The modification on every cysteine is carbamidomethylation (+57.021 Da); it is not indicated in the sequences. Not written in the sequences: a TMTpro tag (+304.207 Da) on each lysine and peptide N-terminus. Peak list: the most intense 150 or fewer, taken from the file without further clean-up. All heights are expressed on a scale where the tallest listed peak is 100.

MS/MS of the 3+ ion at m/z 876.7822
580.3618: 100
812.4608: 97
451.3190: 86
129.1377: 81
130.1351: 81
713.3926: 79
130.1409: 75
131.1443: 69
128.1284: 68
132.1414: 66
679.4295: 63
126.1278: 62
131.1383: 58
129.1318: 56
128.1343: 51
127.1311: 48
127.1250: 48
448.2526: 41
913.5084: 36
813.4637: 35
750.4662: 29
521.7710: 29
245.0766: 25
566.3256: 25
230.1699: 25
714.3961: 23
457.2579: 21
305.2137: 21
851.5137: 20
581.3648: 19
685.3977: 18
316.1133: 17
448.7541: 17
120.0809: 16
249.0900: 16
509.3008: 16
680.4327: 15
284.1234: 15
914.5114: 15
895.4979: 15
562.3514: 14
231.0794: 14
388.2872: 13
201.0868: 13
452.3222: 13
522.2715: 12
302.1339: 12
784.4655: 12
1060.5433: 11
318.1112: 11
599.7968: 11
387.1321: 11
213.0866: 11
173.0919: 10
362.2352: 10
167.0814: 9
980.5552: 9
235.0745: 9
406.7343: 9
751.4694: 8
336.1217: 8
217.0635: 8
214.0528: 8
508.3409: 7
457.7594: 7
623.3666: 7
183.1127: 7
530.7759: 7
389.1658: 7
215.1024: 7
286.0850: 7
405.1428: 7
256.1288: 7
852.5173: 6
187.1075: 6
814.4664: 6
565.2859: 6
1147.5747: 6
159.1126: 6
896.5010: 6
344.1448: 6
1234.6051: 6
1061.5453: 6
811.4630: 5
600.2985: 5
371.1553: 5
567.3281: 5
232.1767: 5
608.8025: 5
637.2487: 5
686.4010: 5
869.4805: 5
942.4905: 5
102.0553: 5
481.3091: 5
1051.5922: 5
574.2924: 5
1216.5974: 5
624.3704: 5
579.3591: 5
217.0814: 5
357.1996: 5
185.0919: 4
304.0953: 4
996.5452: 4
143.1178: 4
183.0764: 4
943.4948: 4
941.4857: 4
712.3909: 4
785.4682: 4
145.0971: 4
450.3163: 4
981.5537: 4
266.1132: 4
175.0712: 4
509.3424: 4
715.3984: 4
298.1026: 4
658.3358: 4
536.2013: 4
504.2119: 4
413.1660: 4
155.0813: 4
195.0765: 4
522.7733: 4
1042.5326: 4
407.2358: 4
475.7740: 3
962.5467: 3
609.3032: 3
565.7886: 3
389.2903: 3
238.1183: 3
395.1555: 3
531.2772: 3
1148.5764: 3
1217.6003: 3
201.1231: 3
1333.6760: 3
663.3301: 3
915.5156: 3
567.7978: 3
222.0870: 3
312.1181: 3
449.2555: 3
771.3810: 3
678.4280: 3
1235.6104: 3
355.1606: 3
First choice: GFGFVTM[Oxidation]SSVDEAETAVEK, almost certain
Formula: C103[13C]14H184N22[15N]4O39S
Share of listed intensity explained: 81%
Cleavages seen: 17 of 18
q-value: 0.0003
Neutral mass: 2627.325 Da
Order not shown by the fragments: D11-E12
Identified fragments:
102.0553 E immonium
120.0809 F immonium
126.1278 tag reporter
127.1250 tag reporter
127.1311 tag reporter
128.1284 tag reporter
128.1343 tag reporter
129.1318 tag reporter
129.1377 tag reporter
130.1351 tag reporter
130.1409 tag reporter
131.1383 tag reporter
131.1443 tag reporter
132.1414 tag reporter
145.0971 int TA-CO
155.0813 int TA-H2O
159.1126 int SV-CO
173.0919 int TA
175.0712 int SS
183.0764 int EA-H2O
183.1127 int VT-H2O
187.1075 int SV
201.0868 int EA
201.1231 int VT
215.1024 int VD
217.0635 int M[Oxidation]S-H2O
217.0814 int DE-CO
231.0794 int TM[Oxidation]-H2O
235.0745 int M[Oxidation]S
245.0766 int DE
249.0900 int TM[Oxidation]
284.1234 int SVD-H2O
298.1026 int DEA-H2O
302.1339 int SVD
305.2137 intact tag
316.1133 int DEA
318.1112 int TM[Oxidation]S-H2O
336.1217 int TM[Oxidation]S
344.1448 int VDE
362.2352 b1
389.1658 int SSVD
451.3190 y1
452.3222 y1 isotope
481.3091 a2
509.3008 b2
562.3514 y2-H2O
566.3256 b3
567.3281 b3 isotope
580.3618 y2
581.3648 y2 isotope
679.4295 y3
680.4327 y3 isotope
685.3977 a4
686.4010 a4 isotope
713.3926 b4
714.3961 b4 isotope
715.3984 b4 2nd isotope
750.4662 y4
751.4694 y4 isotope
784.4655 a5
785.4682 a5 isotope
812.4608 b5
813.4637 b5 isotope
814.4664 b5 2nd isotope
851.5137 y5
852.5173 y5 isotope
895.4979 b6-H2O
896.5010 b6-H2O isotope
913.5084 b6
914.5114 b6 isotope
915.5156 b6 2nd isotope
962.5467 y6-H2O
980.5552 y6
981.5537 y6 isotope
996.5452 b7-CH4SO
1042.5326 b7-H2O
1051.5922 y7
1060.5433 b7
1061.5453 b7 isotope
1147.5747 b8
1148.5764 b8 isotope
1216.5974 b9-H2O
1217.6003 b9-H2O isotope
1234.6051 b9
1235.6104 b9 isotope
1333.6760 b10

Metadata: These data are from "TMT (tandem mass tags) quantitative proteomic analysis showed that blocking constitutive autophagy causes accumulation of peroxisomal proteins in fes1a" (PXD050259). Sample origin: Arabidopsis thaliana. Sample conditions: material: seedlings; medium: MS solid medium. Proteins were subjected to digestion with trypsin. Data were collected with HCD fragmentation on Q Exactive HF.